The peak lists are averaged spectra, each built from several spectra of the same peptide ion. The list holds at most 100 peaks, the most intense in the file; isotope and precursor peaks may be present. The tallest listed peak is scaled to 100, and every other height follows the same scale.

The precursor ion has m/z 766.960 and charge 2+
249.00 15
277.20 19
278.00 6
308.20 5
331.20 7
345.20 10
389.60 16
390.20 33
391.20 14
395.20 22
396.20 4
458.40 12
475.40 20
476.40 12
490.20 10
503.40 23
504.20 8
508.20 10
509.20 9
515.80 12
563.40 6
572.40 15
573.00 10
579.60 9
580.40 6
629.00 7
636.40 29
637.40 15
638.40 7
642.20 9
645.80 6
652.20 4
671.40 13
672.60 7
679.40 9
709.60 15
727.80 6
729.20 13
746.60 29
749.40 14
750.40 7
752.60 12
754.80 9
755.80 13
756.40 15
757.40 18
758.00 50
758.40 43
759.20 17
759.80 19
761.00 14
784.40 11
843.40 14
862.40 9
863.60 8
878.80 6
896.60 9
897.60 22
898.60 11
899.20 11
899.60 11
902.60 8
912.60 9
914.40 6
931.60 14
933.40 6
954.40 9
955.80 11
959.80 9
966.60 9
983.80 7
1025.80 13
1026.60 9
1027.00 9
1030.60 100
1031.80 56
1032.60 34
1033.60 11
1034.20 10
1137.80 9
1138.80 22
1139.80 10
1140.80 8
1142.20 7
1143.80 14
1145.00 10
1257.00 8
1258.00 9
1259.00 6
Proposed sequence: YLLLPALLGALTM(+15.99)K
Conf.: secure
Next best: nothing close
Modified residues: oxidation on M13
Elemental formula: C73H125N15O18S
Theoretical neutral mass: 1531.9048 Da
Matched intensity: 42%
Stretches of unproven order: Y1-L2, P5-A6, G9-A10, T12-K14
Peak annotations: b2 at 277.20, b3 at 390.20, y3 at 395.20, y3 iso1 at 396.20, a4 at 475.40, b4 at 503.40, b4 iso1 at 504.20, y4 at 508.20, y10++ at 515.80, y11-H2O++ at 563.40, a5 or y11++ at 572.40, y12++ at 629.00, y6 at 636.40, y6 iso1 at 637.40, b6 at 671.40, b6 iso1 at 672.60, y7 at 749.40, y7 iso1 at 750.40, precursor-H2O++ at 758.00, y8 at 862.40, b8 at 897.60, b8 iso1 at 898.60, b10 at 1025.80, y10 at 1030.60, b11 at 1138.80, b11 iso1 at 1139.80, y11 at 1143.80, y11 iso1 at 1145.00

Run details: Taxonomy: Danio rerio. For these spectra the fragmentation method was CID. Fragment m/z values are accurate only to about 0.5.